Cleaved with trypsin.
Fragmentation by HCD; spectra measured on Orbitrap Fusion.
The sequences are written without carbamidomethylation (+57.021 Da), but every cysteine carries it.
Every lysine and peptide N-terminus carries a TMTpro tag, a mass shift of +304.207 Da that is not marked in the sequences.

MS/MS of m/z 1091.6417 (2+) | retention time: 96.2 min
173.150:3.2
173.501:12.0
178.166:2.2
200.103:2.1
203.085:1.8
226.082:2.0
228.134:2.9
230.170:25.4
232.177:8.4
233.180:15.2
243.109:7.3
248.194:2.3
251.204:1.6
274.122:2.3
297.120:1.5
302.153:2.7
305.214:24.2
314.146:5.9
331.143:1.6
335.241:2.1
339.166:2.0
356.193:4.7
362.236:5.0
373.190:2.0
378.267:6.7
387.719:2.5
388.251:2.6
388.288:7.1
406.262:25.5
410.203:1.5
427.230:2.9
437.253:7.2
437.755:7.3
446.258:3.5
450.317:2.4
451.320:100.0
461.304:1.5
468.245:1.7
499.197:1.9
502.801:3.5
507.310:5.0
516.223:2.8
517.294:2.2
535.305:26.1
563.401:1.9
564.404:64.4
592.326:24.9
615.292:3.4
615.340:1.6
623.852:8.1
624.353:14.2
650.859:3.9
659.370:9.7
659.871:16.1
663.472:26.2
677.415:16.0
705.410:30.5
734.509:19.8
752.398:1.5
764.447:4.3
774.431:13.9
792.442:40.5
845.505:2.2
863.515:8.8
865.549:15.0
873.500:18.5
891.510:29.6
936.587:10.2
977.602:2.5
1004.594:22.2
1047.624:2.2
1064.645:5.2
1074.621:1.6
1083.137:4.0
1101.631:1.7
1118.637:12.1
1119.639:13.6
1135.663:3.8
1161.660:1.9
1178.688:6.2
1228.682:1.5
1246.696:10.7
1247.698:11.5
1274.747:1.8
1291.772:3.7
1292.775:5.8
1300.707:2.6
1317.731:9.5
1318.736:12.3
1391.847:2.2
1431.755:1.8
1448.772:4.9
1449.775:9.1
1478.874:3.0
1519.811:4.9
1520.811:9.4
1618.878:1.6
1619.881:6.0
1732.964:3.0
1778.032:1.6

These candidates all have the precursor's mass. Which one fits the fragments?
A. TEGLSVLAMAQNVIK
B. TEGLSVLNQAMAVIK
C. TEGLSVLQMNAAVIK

Best fit: B

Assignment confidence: almost certain, 99%
Annotated peaks: internal-QA at 200.103; internal-AM at 203.085; internal-LN at 228.134; internal-NQ at 243.109; internal-AMA at 274.122; internal-MAV at 302.153; whole tag at 305.214; internal-NQA at 314.146; internal-QAM at 331.143; internal-LNQ at 356.193; internal-AMAV at 373.190; a1 at 378.267; b1 at 406.262; internal-LNQA at 427.230; y1 at 451.320; a2 at 507.310; b2-H2O at 517.294; b2 at 535.305; y2 at 564.404; b3 at 592.326; y3 at 663.472; a4 at 677.415; b4 at 705.410; y4 at 734.509; a5 at 764.447; b5-H2O at 774.431; b5 at 792.442; a6 at 863.515; y5 at 865.549; b6-H2O at 873.500; b6 at 891.510; y6 at 936.587; b7 at 1004.594; y7-NH3 at 1047.624; y7 at 1064.645; precursor-NH3^2 at 1083.137; b8 at 1118.637; b8 M+1 at 1119.639; y8-NH3 at 1161.660; y8 at 1178.688; b9-H2O at 1228.682; b9 at 1246.696; b9 M+1 at 1247.698; y9-NH3 at 1274.747; y9 at 1291.772; y9 M+1 at 1292.775; b10-NH3 at 1300.707; b10 at 1317.731; b10 M+1 at 1318.736; b11-NH3 at 1431.755; b11 at 1448.772; b12 at 1519.811; b13 at 1618.878